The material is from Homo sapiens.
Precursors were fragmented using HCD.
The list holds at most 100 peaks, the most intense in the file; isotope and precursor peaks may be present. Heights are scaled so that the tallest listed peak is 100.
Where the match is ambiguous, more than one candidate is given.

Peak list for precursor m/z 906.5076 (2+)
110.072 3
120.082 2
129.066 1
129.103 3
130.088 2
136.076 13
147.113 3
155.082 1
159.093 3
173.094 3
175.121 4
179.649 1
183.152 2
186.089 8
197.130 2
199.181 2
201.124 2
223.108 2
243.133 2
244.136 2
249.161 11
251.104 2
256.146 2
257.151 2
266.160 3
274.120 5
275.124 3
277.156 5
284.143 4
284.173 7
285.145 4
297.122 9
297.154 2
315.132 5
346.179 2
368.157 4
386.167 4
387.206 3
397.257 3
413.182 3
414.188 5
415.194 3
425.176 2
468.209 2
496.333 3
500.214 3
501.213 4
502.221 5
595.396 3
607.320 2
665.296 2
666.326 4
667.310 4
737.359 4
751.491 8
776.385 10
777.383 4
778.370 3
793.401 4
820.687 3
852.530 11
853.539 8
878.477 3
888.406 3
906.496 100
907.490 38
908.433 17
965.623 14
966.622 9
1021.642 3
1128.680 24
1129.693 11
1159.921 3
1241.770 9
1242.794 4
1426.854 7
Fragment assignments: 110.072 [imm(H)], 129.066 [internal AG], 129.103 [y1-H2O], 130.088 [y1-NH3], 136.076 [imm(Y)], 147.113 [y1], 173.094 [a2], 186.089 [internal AN], 249.161 [internal LY-CO], 266.160 [y2-H2O], 277.156 [internal LY], 284.173 [y2], 297.122 [b3-H2O], 315.132 [b3], 368.157 [b4-H2O], 386.167 [b4], 397.257 [y3], 425.176 [b5-H2O], 496.333 [y4], 595.396 [y5], 666.326 [b7-H2O], 667.310 [b7-NH3], 751.491 [y7], 852.530 [y8], 853.539 [y8 isotope], 965.623 [y9], 966.622 [y9 isotope], 1128.680 [y10], 1129.693 [y10 isotope], 1241.770 [y11], 1426.854 [y13]
Likeliest peptide: EANAGQLYLTGVVVLHK - 99%
Mods: none
Elemental formula: C82H134N22O24
Calculated mass: 1810.9941 Da
Source protein: U4/U6 small nuclear ribonucleoprotein Prp3 (PRPF3, O43395)
Residues: 561-577
Protein's organism: Homo sapiens
Order not shown by the fragments: E1-N3, G5-Q6, G11-V12